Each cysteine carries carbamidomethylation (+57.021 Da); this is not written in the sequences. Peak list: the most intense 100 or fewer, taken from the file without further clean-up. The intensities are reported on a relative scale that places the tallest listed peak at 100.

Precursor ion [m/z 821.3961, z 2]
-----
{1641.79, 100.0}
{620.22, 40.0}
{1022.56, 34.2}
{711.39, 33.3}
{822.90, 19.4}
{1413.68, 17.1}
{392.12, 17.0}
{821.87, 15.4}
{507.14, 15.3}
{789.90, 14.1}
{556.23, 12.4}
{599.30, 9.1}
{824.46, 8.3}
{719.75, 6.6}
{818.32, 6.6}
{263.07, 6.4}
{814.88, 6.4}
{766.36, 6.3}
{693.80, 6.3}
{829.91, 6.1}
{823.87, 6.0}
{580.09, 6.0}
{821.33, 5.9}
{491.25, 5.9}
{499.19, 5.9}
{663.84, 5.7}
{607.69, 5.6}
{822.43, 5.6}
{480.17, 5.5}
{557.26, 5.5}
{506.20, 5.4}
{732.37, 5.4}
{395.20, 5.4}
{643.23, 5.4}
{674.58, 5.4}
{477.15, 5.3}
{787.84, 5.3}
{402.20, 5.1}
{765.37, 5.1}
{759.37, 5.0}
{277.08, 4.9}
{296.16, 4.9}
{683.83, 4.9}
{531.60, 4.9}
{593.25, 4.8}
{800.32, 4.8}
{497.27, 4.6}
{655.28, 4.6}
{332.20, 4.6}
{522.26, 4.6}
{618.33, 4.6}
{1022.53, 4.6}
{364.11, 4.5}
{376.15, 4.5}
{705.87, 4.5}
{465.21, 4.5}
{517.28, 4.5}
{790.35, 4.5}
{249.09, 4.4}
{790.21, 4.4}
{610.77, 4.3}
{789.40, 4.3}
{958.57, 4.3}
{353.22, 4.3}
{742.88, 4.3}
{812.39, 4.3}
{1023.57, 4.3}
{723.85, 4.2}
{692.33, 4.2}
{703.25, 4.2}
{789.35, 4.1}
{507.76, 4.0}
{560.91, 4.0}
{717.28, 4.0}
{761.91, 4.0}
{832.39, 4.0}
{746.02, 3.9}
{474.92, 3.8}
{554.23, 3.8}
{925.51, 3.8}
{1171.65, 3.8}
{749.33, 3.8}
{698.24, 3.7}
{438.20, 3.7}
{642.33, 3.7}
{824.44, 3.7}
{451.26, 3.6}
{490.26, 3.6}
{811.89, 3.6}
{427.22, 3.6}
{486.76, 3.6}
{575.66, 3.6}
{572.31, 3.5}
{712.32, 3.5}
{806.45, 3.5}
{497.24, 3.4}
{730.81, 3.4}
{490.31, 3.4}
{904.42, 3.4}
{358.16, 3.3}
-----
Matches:
#1 IDM(ox)EDPTIIM(ox)YIR (99%)
Chemical formula: C71H116N16O24S2 | Monoisotopic mass: 1640.7790 Da | Precursor mass error: -0.8 ppm | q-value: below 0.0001 | From protein: SRP-independent targeting protein 3 (PHO88, P38264) | Species: Saccharomyces cerevisiae
What each peak is:
* 451.26 = y3
* 711.39 = y5
* 824.46 = y6
* 925.51 = y7
* 1022.56 = y8
* 1413.68 = y11
* 376.15 = b3
* 620.22 = b5
* 717.28 = b6
* 818.32 = b7
* 958.57 = y8-CH4SO
* 812.39 = precursor-H2O++
* 1641.79 = precursor
* 427.22 = internal DPTI
* 507.14 = internal DM(ox)ED
* 572.31 = internal PTIIM(ox)
* 1023.57 = y8 iso1

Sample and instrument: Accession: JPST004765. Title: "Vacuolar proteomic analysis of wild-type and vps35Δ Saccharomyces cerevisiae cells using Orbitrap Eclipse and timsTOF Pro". The sample is from Saccharomyces cerevisiae. Sample details: strain: BY4741; material: isolated vacuoles; genotype: wild type; time: stationary phase. Proteins were subjected to digestion with trypsin.